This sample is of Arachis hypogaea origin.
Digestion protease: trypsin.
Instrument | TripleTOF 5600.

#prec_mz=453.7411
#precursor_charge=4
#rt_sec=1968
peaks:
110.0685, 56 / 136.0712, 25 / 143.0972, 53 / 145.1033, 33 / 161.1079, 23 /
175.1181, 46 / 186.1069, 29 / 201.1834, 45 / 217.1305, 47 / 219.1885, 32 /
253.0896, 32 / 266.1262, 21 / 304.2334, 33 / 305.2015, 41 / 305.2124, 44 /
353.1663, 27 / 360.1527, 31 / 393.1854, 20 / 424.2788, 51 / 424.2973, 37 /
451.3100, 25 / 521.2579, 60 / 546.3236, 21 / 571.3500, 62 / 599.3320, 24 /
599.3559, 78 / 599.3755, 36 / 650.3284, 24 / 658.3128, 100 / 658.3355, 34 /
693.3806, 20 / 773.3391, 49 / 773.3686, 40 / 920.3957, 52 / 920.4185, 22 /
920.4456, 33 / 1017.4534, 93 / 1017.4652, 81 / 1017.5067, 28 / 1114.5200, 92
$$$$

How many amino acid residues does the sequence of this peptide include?
It has 12 residues.

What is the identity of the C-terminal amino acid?
R, arginine.

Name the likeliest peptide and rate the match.
[iTRAQ8plex]-FFVPPFDHQSMR
ID confidence: near certain, 99%

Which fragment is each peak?
110.0685 [immonium H], 175.1181 [y1], 266.1262 [internal-HQ], 305.2124 [intact tag], 393.1854 [y3], 424.2788 [a1], 521.2579 [y4], 571.3500 [a2], 599.3559 [b2], 658.3128 [y5], 773.3391 [y6], 920.3957 [y7], 1017.4534 [y8], 1114.5200 [y9]

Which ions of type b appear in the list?
b2.

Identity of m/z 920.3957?
The peak at m/z 920.3957 is assigned to y7, which represents the last 7 residues (FDHQSMR), charge 1+.